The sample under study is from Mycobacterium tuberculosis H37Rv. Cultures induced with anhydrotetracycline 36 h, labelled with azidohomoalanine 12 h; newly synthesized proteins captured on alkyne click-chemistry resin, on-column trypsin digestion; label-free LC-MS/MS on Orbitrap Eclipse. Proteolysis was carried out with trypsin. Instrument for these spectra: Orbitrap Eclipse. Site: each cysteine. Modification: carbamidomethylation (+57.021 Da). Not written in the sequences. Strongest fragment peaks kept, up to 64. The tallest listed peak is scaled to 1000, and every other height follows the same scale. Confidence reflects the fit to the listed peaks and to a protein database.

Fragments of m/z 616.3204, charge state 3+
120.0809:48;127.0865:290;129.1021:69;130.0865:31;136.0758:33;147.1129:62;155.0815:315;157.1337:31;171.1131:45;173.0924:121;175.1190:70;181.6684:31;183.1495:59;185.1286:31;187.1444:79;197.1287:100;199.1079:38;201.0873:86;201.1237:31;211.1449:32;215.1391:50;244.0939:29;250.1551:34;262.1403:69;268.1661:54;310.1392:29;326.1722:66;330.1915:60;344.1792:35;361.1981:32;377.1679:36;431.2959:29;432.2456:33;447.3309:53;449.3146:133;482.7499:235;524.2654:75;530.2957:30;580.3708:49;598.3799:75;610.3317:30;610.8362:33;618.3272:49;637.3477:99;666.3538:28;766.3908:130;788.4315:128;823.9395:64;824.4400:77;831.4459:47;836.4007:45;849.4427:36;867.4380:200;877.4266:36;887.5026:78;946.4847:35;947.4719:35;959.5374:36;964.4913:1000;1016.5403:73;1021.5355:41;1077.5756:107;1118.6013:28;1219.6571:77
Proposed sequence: AELANEPYKLELVDDK - 90%
Chemical formula: C82H131N19O29
Precursor mass error: +1.8 ppm
Explained intensity: 16%
Bonds covered: 7 of 15
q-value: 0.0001
Source protein: Threonine--tRNA ligase (thrS, P9WFT5)
Observed mass: 1845.939 Da
Residues the ladder does not order: A1-E2, L3-E6, P7-Y8, L10-V13
Peaks accounted for: y(1)-H2O 129.1021, y(1)-NH3 130.0865, imm. Y 136.0758, y(1) 147.1129, a(2) 173.0924, b(2) 201.0873, y(2) 262.1403, y(3) 377.1679, y(10)(2+) 610.3317, y(10)(2+) M+1 610.8362, y(14)(2+) 823.9395, y(14)(2+) M+1 824.4400, y(7) 831.4459, y(8) 959.5374, y(10) 1219.6571